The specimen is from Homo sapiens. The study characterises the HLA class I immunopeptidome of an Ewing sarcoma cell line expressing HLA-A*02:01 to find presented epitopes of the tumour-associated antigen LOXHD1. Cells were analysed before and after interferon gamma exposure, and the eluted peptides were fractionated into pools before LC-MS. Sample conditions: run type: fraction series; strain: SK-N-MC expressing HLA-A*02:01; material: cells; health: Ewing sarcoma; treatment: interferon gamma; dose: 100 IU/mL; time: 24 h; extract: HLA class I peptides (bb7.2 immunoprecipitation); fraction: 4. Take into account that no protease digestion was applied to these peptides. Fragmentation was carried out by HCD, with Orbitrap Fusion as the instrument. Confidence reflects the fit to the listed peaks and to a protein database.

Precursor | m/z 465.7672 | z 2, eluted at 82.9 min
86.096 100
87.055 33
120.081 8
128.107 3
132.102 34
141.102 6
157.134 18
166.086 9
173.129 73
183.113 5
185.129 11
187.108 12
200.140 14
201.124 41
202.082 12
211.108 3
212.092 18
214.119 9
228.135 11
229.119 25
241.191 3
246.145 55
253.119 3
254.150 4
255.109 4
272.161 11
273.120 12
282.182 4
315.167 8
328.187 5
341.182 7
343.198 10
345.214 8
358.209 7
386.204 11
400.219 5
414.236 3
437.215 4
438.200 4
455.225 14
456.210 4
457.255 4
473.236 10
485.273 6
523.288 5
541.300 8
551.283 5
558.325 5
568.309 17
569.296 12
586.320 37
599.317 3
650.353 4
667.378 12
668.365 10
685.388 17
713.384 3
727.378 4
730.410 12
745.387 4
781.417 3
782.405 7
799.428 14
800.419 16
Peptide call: SLASNIVNL, 99%
PTMs: none | Formula: C40H71N11O14 | Share of listed intensity explained: 80% | Cleavages seen: 6 of 8 | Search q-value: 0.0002 | Protein: Calmodulin-regulated spectrin-associated protein 1 (CAMSAP1, Q5T5Y3) | Organism: Homo sapiens | Precursor neutral mass: 929.520 Da | Residues whose order the peaks leave open: S1-L2, S4-N5
Peak labels:
| m/z | ion |
|---|---|
| 132.102 | y1+ |
| 246.145 | y2+ |
| 345.214 | y3+ |
| 730.410 | y7+ |
| 201.124 | b2+ |
| 272.161 | b3+ |
| 473.236 | b5+ |
| 586.320 | b6+ |
| 685.388 | b7+ |
| 799.428 | b8+ |
| 228.135 | y2-H2O+ |
| 229.119 | y2-NH3+ |
| 328.187 | y3-NH3+ |
| 713.384 | y7-NH3+ |
| 183.113 | b2-H2O+ |
| 254.150 | b3-H2O+ |
| 341.182 | b4-H2O+ |
| 455.225 | b5-H2O+ |
| 456.210 | b5-NH3+ |
| 568.309 | b6-H2O+ |
| 569.296 | b6-NH3+ |
| 667.378 | b7-H2O+ |
| 668.365 | b7-NH3+ |
| 781.417 | b8-H2O+ |
| 782.405 | b8-NH3+ |
| 173.129 | a2+ |
| 558.325 | a6+ |
| 457.255 | p-NH3++ |
| 157.134 | LA-CO internal |
| 185.129 | LA internal |
| 202.082 | SN internal |
| 214.119 | VN internal |
| 255.109 | ASN-H2O internal |
| 273.120 | ASN internal |
| 315.167 | SNI internal |
| 386.204 | LASN internal |
| 414.236 | SNIV internal |
| 86.096 | imm(L/I) |
| 87.055 | imm(N) |